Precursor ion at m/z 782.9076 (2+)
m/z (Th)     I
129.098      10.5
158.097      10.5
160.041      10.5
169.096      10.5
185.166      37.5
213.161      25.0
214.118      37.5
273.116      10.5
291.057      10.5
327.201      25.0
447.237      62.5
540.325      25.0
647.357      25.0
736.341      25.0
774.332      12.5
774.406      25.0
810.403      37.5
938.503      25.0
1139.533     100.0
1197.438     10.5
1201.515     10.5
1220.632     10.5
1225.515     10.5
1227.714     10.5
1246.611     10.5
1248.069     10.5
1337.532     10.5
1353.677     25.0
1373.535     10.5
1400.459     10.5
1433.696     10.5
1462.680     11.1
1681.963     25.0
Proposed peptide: IVNVNSQYSLQSGR (90%)
Elemental formula: C66H109N21O23
Calculated mass: 1563.8005 Da
Cleavages seen: 6 of 13
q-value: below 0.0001
Measured neutral mass: 1563.801 Da
Interpreted peaks:
- 447.237: y4
- 647.357: y6
- 810.403: y7
- 1139.533: y10
- 213.161: b2
- 327.201: b3
- 1433.696: y13-H2O
- 185.166: a2
- 774.406: prec-NH3++
- 214.118: int VN

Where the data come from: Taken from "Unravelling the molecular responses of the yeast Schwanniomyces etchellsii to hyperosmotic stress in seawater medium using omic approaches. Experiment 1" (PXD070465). Sample conditions: organism: Schwanniomyces etchellsii; strain: CECT 11406; material: yeast cells. Proteins were cut into peptides with trypsin. The mass spectrometer used for acquisition was TripleTOF 6600+.